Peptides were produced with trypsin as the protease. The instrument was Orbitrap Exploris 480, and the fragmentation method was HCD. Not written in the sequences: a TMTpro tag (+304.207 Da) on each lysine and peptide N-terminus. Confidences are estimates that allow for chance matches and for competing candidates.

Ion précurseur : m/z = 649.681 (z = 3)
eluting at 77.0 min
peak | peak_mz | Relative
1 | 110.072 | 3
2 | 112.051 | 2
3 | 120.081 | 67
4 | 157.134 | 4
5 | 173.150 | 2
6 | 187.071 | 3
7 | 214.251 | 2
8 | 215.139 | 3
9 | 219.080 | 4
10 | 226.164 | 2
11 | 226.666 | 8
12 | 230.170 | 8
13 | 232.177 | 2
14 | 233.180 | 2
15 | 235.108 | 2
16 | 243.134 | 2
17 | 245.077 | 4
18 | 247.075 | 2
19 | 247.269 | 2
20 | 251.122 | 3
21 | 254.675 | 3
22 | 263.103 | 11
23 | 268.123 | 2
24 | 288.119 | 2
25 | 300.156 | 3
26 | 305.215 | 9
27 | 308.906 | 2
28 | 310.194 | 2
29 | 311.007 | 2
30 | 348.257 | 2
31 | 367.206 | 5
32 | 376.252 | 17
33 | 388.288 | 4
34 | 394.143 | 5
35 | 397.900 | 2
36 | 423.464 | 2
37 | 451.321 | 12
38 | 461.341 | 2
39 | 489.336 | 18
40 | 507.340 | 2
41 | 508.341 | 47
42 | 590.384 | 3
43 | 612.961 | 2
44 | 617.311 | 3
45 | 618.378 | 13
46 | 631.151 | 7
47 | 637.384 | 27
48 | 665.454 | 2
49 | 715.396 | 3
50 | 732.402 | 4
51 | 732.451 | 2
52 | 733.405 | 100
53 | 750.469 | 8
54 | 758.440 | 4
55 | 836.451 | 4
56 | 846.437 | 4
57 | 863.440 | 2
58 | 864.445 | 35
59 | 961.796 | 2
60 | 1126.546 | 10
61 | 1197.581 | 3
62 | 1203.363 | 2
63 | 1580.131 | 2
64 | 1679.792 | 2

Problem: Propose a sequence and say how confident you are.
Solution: ALEDMFDALEGK
Confidence: confident, 99%

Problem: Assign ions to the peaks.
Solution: immonium F = 120.081, DA internal = 187.071, LE-CO internal = 215.139, DM-CO internal = 219.080, y1 2+ = 226.164, FD-CO internal = 235.108, LE internal = 243.134, ED internal = 245.077, DM internal = 247.075, y2 2+ = 254.675, FD internal = 263.103, DAL internal = 300.156, whole tag = 305.215, y3-H2O 2+ = 310.194, a1 = 348.257, b1 = 376.252, DMF internal = 394.143, y1 = 451.321, a2 = 461.341, b2 = 489.336, y2 = 508.341, a3 = 590.384, b3 = 618.378, y3 = 637.384, b4-H2O = 715.396, y4-H2O = 732.451, b4 = 733.405, y4 = 750.469, a5 = 836.451, b5-H2O = 846.437, b5 = 864.445, b7 = 1126.546, b8 = 1197.581